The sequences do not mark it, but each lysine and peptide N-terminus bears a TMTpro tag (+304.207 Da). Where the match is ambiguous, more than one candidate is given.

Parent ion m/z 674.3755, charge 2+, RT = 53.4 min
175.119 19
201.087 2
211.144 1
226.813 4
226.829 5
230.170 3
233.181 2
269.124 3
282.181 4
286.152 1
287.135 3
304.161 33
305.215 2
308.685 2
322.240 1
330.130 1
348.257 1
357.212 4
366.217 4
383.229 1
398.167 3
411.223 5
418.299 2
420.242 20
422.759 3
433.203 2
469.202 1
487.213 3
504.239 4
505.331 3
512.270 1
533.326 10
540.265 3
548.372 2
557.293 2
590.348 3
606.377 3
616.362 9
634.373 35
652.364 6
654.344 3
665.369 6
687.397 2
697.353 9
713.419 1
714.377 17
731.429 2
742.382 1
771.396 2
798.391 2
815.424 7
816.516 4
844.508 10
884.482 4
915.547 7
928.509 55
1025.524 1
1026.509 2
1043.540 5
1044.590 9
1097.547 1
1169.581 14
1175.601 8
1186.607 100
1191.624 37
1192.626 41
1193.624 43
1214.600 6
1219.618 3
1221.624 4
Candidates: {"DLTPIAEER": "near certain, 99%"}
Mods: only the fixed ones
Elemental formula: C52[13C]7H99N13[15N]2O20
Backbone bonds with an ion: 8 of 8
Protein match: Putative formyltransferase (Bd1681, Q6MMF2)
Protein's organism: Bdellovibrio bacteriovorus
Measured neutral mass: 1346.736 Da
Order not fixed by the main ion series: none
Marked peaks:
ion	m/z
y8	928.509
b3	634.373
y2	304.161
b1	420.242
y1	175.119
y6	714.377
b2	533.326
b5	844.508
b7	1044.590
b3-H2O	616.362
y6-NH3	697.353
b6	915.547
y7	815.424
precursor-H2O++	665.369
PIAE internal	411.223
y4	504.239
a5	816.516
PIA internal	282.181
y2-NH3	287.135
a3	606.377
y4-NH3	487.213
a2	505.331
PIAEE internal	540.265
cleaved tag	305.215
y3	433.203
AE internal	201.087
y7-NH3	798.391
b4	731.429
y2-H2O	286.152
b4-H2O	713.419
AEE internal	330.130
PI internal	211.144
TPIA internal	383.229

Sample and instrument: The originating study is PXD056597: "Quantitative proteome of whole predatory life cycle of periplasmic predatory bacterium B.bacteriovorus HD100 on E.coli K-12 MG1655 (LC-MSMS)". Material from Bdellovibrio bacteriovorus HD100 was analysed. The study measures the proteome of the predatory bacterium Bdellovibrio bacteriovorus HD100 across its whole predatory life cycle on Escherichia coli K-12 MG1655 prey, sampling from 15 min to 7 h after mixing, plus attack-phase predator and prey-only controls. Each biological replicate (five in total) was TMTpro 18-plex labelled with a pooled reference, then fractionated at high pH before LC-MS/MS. Proteins were proteolysed with trypsin. The mass spectrometer was Orbitrap Fusion Lumos.